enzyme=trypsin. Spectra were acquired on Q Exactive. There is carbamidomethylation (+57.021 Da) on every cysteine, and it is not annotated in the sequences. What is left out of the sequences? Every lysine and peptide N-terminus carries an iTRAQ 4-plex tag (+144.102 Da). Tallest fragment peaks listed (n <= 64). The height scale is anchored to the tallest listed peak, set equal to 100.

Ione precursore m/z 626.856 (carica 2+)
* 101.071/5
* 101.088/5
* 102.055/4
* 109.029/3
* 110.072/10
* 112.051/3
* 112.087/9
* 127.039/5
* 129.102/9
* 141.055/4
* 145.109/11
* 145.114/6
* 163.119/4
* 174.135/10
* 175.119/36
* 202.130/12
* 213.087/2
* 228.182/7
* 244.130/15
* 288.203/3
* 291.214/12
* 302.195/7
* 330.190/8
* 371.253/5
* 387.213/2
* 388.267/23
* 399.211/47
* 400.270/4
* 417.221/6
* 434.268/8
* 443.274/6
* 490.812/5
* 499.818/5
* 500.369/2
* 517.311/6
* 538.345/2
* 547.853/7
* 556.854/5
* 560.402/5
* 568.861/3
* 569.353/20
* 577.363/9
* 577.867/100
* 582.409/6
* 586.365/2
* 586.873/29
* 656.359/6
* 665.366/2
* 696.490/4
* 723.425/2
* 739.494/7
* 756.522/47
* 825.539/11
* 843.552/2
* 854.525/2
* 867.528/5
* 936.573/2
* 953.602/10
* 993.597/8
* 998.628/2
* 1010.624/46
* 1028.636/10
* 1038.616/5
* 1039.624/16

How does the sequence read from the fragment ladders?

The precursor at m/z 626.856 with charge 2+ has a neutral mass of 1251.697 Da.

y series, read from the C-terminus, beginning at water plus a proton (19.018):
y1 175.119: +156.101 = R
y2 288.203: +113.084 = L/I
y3 560.402: +272.199 = K(+144.10)
y5 756.522: +196.120 = a gap that fits P + V (order open)
What is left from the last y ion to MH+: 496.18 = an unread stretch

b-ion series, N-terminus onward, starting at 1.007 (a proton):
b1 202.130: +201.123 = G with the terminal +144.10
b2 330.190: +128.060 = Q

Joining the ladders at b 330.190 and y 756.522: 167.00 = S(+79.97)

These steps get as far as GQS(ph)(196.120 Da)KLR, leaving the gaps open. Each L may be isoleucine.

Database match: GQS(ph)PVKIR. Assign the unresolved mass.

196.120 Da is PV, whose residues add up to 196.121.
The peptide's calculated mass is 1251.694 Da.

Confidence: almost certain
Explained peaks:
175.119 → y1+
288.203 → y2+
560.402 → y3+
756.522 → y5+
202.130 → b1+
330.190 → b2+
739.494 → y5-NH3+
825.539 → y6-H3PO4+
953.602 → y7-H3PO4+
399.211 → b3-H3PO4+
867.528 → b6-H3PO4+
434.268 → b6-H3PO4++
490.812 → b7-H3PO4++
174.135 → a1+
302.195 → a2+
577.867 → precursor-H3PO4++
582.409 → int(PVKI)
101.071 → imm(Q)
112.087 → imm(R-NH3)
145.109 → whole tag